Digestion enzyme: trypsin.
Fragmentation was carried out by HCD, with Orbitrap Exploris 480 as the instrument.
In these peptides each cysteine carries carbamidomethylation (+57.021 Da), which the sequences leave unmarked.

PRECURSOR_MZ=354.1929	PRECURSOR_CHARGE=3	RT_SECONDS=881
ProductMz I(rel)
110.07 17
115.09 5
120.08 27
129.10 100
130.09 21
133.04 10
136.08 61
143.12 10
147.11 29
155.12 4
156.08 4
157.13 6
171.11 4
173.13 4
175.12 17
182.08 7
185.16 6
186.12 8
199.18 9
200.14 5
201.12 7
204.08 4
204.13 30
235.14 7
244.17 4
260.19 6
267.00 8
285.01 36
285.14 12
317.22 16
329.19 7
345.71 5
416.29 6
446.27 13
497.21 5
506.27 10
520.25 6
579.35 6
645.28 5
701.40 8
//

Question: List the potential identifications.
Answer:
* CAKPGMVIGK (confidence 99%)

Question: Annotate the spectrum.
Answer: y_1-H2O = 129.10, y_2 = 204.13, y_1 = 147.11, y_1-NH3 = 130.09, y_3 = 317.22, a_1 = 133.04, y_2-H2O = 186.12, y_7 = 701.40, y_4 = 416.29, b_6 = 645.28, b_5-NH3 = 497.21, a_2 = 204.08

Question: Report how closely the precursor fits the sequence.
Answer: m/z (calc) = 354.1929; error = 0.0 ppm.

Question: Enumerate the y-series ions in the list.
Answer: y1, y2, y3, y4 and y7.

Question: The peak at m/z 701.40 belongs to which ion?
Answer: It is y_7 at m/z 701.40: the last 7 residues (PGMVIGK), charge 1+.